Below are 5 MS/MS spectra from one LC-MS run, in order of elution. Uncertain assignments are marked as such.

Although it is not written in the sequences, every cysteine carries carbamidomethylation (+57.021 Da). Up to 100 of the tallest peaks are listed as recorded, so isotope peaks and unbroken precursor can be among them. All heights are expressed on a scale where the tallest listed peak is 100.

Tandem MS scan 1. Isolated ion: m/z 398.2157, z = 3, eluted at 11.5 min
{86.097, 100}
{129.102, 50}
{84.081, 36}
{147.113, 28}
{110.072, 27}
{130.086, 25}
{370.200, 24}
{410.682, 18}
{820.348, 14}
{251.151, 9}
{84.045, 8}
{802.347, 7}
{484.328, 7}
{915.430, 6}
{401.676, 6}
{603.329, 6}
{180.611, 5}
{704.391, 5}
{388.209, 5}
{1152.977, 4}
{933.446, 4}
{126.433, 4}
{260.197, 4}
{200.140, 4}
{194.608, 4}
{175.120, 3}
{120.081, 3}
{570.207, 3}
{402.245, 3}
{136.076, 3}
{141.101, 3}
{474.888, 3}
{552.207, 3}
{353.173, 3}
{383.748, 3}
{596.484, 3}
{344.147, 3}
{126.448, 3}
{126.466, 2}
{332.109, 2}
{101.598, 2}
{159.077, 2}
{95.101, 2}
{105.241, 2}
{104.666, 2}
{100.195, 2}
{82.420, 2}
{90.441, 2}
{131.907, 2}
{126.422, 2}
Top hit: HIHTTDDLIK (near certain)
Chemical formula: C52H85N15O17
Calculated monoisotopic mass: 1191.6248 Da
Intensity explained: 82%
Precursor neutral mass: 1191.625 Da
Peak labels:
- 84.08: imm K-NH3
- 86.10: imm L/I
- 110.07: imm H
- 129.10: y1-H2O
- 130.09: y1-NH3
- 147.11: y1
- 194.61: b3^2
- 251.15: b2
- 260.20: y2
- 332.11: int TDD
- 344.15: int DDL
- 353.17: b6^2
- 370.20: b3-H2O
- 388.21: b3
- 401.68: b7-H2O^2
- 410.68: b7^2
- 603.33: y5
- 704.39: y6
- 802.35: b7-H2O
- 820.35: b7
- 915.43: b8-H2O
- 933.45: b8

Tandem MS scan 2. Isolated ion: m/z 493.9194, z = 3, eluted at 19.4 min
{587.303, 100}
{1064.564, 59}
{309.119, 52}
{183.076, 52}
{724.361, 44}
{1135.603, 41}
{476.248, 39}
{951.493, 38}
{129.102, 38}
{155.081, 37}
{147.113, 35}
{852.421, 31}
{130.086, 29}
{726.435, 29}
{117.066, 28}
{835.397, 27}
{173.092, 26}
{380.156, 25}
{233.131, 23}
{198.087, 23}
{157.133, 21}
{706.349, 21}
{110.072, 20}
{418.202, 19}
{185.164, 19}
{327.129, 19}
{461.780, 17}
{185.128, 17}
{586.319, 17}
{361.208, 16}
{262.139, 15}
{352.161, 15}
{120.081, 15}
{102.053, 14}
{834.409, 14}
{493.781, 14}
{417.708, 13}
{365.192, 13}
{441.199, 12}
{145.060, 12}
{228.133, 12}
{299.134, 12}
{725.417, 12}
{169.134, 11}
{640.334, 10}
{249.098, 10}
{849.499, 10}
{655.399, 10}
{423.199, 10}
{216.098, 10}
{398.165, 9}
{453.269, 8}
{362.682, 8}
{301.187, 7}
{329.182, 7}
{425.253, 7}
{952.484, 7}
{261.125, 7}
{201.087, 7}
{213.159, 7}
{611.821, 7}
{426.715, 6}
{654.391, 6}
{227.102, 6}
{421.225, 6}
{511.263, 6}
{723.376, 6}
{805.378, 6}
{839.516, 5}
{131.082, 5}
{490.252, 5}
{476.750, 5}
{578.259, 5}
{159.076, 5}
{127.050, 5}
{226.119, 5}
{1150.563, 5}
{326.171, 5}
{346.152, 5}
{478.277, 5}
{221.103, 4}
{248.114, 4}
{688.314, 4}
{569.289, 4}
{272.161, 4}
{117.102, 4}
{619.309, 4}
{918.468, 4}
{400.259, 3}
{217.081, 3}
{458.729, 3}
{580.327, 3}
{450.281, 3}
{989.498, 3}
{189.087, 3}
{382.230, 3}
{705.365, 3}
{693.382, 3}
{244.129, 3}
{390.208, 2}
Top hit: EAGSALVQHPQ(+0.98)VDK (near certain)
Chemical formula: C63H102N18O23
Calculated monoisotopic mass: 1478.7365 Da
Intensity explained: 68%
Precursor neutral mass: 1478.736 Da
Peak labels:
- 102.05: a1
- 110.07: imm H
- 117.07: int GS-CO
- 127.05: int GS-H2O
- 129.10: y1-H2O
- 130.09: y1-NH3
- 131.08: int SA-CO
- 145.06: int GS
- 147.11: y1
- 157.13: int AL-CO
- 159.08: int SA
- 173.09: a2
- 183.08: b2-H2O
- 185.13: int AL
- 185.16: int LV-CO
- 198.09: int AGS-H2O
- 201.09: b2
- 213.16: int LV
- 216.10: int AGS
- 227.10: int PQ(+0.98)
- 228.13: int VQ
- 244.13: y2-H2O
- 262.14: y2
- 272.16: int SAL
- 326.17: int PQ(+0.98)V
- 327.13: b4-H2O
- 329.18: int GSAL
- 361.21: y3
- 362.68: y6^2
- 365.19: int VQH
- 398.17: b5-H2O
- 417.71: y7-H2O^2
- 418.20: y7-NH3^2
- 426.72: y7^2
- 441.20: int PQ(+0.98)VD
- 476.25: y8^2
- 476.75: y8^2 M+1
- 478.28: int LVQH
- 490.25: y4
- 569.29: y5-H2O
- 587.30: y5
- 611.82: y11^2
- 640.33: y12^2
- 706.35: y6-H2O
- 724.36: y6
- 834.41: y7-H2O
- 835.40: y7-NH3
- 852.42: y7
- 951.49: y8
- 1064.56: y9
- 1135.60: y10

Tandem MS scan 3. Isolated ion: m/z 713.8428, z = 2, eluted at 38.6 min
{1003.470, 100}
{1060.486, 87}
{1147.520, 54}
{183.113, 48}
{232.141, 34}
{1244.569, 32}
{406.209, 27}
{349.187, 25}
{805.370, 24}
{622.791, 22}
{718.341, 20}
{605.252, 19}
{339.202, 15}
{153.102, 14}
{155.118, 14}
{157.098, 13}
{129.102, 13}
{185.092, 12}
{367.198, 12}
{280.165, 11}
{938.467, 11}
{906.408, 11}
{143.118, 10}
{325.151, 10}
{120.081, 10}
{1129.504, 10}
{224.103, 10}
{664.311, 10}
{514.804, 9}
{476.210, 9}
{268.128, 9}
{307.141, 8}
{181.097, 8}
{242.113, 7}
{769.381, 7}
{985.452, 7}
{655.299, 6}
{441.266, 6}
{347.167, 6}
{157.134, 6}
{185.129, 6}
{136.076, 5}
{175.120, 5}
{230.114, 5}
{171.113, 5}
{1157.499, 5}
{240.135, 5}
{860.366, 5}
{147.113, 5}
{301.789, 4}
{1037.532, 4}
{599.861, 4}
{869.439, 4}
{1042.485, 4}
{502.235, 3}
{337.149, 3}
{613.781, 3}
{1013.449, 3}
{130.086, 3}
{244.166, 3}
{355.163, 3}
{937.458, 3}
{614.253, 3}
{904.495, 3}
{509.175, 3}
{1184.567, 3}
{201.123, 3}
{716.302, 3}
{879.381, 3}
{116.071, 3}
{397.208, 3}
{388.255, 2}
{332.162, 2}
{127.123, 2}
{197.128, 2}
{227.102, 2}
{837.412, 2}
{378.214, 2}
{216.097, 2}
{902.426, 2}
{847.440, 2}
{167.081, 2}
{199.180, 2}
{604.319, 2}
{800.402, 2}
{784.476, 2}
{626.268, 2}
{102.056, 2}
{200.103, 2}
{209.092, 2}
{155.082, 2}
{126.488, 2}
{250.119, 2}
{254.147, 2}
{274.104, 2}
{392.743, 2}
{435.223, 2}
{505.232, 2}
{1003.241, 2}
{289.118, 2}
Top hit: (+26.02)-VGPSGPTSLEEDGR (likely)
Precursor neutral mass: 1425.671 Da
Peak labels:
- 102.06: imm E
- 155.08: int GP
- 155.12: a2
- 157.10: int PS-CO
- 167.08: int PS-H2O
- 175.12: y1
- 183.11: b2
- 185.09: int PS
- 201.12: int SL
- 224.10: int GPS-H2O
- 232.14: y2
- 242.11: int GPS
- 280.17: b3
- 339.20: a4
- 347.17: y3
- 349.19: b4-H2O
- 367.20: b4
- 406.21: b5-H2O
- 476.21: y4
- 502.24: y9^2
- 605.25: y5
- 613.78: y12-H2O^2
- 622.79: y12^2
- 718.34: y6
- 805.37: y7
- 906.41: y8
- 985.45: y9-H2O
- 1003.47: y9
- 1042.49: y10-H2O
- 1060.49: y10
- 1129.50: y11-H2O
- 1147.52: y11
- 1244.57: y12

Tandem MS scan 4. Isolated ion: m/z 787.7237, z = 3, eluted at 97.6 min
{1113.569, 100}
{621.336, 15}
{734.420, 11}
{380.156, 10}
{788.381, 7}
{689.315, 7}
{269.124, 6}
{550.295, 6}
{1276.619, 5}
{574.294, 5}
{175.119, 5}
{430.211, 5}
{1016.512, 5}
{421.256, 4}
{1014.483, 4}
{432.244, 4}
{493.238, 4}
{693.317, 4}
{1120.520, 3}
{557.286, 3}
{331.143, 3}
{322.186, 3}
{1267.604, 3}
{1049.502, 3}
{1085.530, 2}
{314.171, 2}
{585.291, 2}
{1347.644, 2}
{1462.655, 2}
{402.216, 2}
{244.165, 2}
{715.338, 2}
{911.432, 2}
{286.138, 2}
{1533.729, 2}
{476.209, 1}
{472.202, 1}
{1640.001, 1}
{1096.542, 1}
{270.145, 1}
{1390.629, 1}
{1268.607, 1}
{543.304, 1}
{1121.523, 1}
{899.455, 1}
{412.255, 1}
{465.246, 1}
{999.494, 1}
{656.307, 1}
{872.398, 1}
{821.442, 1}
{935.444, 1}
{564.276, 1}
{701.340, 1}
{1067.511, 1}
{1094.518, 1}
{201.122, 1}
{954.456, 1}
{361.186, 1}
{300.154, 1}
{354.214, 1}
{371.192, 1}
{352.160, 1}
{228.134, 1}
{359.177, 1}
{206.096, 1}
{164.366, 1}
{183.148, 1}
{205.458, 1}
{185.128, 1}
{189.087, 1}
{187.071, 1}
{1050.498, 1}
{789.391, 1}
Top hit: AAMGVIGDLADAYPN(-17.03)GQLAEVFR (toss-up); AAMGVIGDLADAYPNGQ(-17.03)LAEVFR (long shot)
The peaks do not settle the modification site.
Precursor neutral mass: 2360.149 Da
Peak labels (top candidate):
- 175.12: y1
- 185.13: int LA
- 187.07: int AD
- 286.14: int IGD
- 300.15: int DLA
- 314.17: int LAE
- 322.19: y2
- 331.14: b4
- 371.19: int LADA
- 380.16: int PN(-17.03)GQ
- 402.22: a5
- 421.26: y3
- 430.21: b5
- 493.24: int PN(-17.03)GQL
- 543.30: b6
- 550.30: y4
- 557.29: y10^2
- 564.28: int PN(-17.03)GQLA
- 621.34: y5
- 715.34: b8
- 734.42: y6
- 899.46: b10
- 999.49: y9-NH3
- 1014.48: b11
- 1016.51: y9
- 1067.51: b12-H2O
- 1085.53: b12
- 1096.54: y10-NH3
- 1113.57: y10
- 1276.62: y11
- 1347.64: y12
- 1533.73: y14

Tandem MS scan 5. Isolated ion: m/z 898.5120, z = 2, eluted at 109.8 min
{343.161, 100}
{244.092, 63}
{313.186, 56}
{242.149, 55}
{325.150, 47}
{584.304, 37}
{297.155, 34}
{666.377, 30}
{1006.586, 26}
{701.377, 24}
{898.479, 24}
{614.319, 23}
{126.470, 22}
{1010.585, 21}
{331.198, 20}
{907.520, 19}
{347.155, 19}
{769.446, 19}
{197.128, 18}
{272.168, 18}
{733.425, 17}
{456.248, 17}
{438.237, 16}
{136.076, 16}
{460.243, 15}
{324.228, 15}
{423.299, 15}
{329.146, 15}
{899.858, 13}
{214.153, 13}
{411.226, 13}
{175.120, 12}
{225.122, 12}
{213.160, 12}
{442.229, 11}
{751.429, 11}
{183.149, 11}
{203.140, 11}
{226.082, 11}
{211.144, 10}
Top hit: ENVLQPLLVSTSAIQLA (near certain)
Chemical formula: C80H138N20O26
Calculated monoisotopic mass: 1795.0091 Da
Intensity explained: 61%
Precursor neutral mass: 1795.009 Da
Peak labels:
- 183.15: int PL-CO
- 203.14: y2
- 211.14: int PL
- 213.16: int VL
- 214.15: int LQ-CO
- 226.08: b2-H2O
- 242.15: int LQ
- 244.09: b2
- 313.19: y3-H2O
- 324.23: int PLL
- 325.15: b3-H2O
- 331.20: y3
- 343.16: b3
- 347.16: int STSA
- 423.30: int PLLV
- 438.24: b4-H2O
- 456.25: b4
- 584.30: b5
- 907.52: b8
- 1006.59: b9

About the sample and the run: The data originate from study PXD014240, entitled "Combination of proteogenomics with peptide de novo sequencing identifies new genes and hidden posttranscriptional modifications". The sample was taken from Sordaria macrospora. The protease used was trypsin.